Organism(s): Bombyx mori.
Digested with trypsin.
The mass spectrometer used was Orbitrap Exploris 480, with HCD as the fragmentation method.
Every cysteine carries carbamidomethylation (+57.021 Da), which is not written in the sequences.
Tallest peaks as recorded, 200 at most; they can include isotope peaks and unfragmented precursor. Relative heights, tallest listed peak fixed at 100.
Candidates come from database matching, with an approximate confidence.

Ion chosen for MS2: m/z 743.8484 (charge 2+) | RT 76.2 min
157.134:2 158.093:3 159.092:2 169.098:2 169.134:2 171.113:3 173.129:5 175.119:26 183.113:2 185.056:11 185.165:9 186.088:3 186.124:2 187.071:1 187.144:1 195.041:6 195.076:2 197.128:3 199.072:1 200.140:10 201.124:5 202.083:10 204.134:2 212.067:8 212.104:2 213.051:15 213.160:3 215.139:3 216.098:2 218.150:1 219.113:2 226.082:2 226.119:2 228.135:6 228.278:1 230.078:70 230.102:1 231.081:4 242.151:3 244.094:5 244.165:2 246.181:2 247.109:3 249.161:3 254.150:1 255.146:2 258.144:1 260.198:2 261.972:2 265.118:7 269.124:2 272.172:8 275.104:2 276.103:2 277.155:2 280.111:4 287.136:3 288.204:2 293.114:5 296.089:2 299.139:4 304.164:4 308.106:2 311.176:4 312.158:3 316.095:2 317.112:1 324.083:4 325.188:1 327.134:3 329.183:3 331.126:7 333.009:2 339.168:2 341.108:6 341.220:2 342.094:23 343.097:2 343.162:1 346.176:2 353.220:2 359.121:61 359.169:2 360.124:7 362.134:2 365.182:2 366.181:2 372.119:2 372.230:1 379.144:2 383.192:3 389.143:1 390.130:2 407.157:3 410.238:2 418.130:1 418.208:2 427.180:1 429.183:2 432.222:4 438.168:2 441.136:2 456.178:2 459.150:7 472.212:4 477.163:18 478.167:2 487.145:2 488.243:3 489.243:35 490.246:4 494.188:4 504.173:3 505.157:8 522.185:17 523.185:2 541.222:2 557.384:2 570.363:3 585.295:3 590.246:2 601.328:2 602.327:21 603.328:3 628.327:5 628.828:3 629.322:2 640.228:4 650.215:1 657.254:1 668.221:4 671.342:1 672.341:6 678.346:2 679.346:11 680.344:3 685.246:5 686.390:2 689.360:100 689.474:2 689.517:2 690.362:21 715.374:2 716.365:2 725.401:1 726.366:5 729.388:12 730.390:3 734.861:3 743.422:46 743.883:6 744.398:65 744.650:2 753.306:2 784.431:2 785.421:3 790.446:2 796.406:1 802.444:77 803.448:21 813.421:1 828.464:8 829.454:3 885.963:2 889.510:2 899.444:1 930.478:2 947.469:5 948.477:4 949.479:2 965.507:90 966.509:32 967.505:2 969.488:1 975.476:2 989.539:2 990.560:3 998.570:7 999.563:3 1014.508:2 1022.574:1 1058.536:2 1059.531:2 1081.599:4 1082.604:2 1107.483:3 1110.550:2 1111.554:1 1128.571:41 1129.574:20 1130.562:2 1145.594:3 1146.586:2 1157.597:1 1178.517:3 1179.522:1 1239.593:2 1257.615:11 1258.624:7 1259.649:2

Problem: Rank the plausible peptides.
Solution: DNEYYISLGQER [0.99]

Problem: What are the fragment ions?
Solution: y1-NH3 (158.093) | LG internal (171.113) | IS-CO internal (173.129) | y1 (175.119) | IS-H2O internal (183.113) | GQ internal (186.088) | IS internal (201.124) | a2 (202.083) | b2-H2O (212.067) | b2-NH3 (213.051) | NE-CO internal (216.098) | NE-H2O internal (226.082) | b2 (230.078) | b2 isotope (231.081) | NE internal (244.094) | YI-CO internal (249.161) | SLG internal (258.144) | EY-CO internal (265.118) | EY-H2O internal (275.104) | YI internal (277.155) | y2-NH3 (287.136) | EY internal (293.114) | YY-CO internal (299.139) | y2 (304.164) | YY internal (327.134) | a3 (331.126) | b3-H2O (341.108) | b3-NH3 (342.094) | b3-NH3 isotope (343.097) | b3 (359.121) | b3 isotope (360.124) | NEY internal (407.157) | y3 (432.222) | EYY-H2O internal (438.168) | EYY internal (456.178) | y4-NH3 (472.212) | y4 (489.243) | y4 isotope (490.246) | a4 (494.188) | b4-H2O (504.173) | b4-NH3 (505.157) | b4 (522.185) | b4 isotope (523.185) | y5-NH3 (585.295) | y5 (602.327) | y5 isotope (603.328) | a5 (657.254) | b5-NH3 (668.221) | y6-H2O (671.342) | b5 (685.246) | y6 (689.360) | y6 isotope (690.362) | y7-H2O (784.431) | y7-NH3 (785.421) | y7 (802.444) | y7 isotope (803.448) | y8 (965.507) | y8 isotope (966.509) | y8 2nd isotope (967.505) | y9 (1128.571) | y9 isotope (1129.574) | y10-H2O (1239.593) | y10 (1257.615) | y10 isotope (1258.624)

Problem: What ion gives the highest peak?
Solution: The ion y6 gives the peak at m/z 689.360; it corresponds to the last 6 residues (SLGQER), charge 1+.

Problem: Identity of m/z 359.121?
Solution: The ion b3 accounts for m/z 359.121: the first 3 residues (DNE), charge 1+.